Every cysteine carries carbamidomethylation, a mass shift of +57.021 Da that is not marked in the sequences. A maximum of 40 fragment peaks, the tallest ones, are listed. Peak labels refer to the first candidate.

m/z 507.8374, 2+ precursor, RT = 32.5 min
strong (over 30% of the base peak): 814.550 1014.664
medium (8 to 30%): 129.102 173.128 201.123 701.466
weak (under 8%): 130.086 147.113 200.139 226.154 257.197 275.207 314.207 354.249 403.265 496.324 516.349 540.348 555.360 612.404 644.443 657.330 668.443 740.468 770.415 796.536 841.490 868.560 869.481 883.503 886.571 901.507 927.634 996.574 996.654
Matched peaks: 147.113 is y1 | 275.207 is y2 | 403.265 is y4 | 516.349 is y5 | 644.443 is y6 | 701.466 is y7 | 814.550 is y8 | 927.634 is y9 | 201.123 is b2 | 314.207 is b3 | 612.404 is b6 | 740.468 is b8 | 868.560 is b9 | 129.102 is y1-H2O | 130.086 is y1-NH3 | 257.197 is y2-H2O | 173.128 is a2 | 1014.664 is parent
Suggested sequence: SLLGKIGAKK
P(correct): 99%
Could also be: none found
Modified residues: none
Formula: C46H87N13O12
Theoretical neutral mass: 1013.6597 Da
Bonds covered: 8 of 9
Observed mass: 1013.660 Da

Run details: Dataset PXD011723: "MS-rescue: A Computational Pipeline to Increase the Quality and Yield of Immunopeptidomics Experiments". The specimen is from Homo sapiens. Experimental condition: strain: Jurkat; material: cells; health: T-cell acute lymphoblastic leukemia; treatment: lysis with Triton X-100; dose: 0.113% (w/v); detergent concentration: high relative to critical micelle concentration; extract: HLA class I immunoprecipitation (W6/32); fraction: pooled odd fractions. The samples were not digested with a protease. The measurements were made on Orbitrap Fusion Lumos.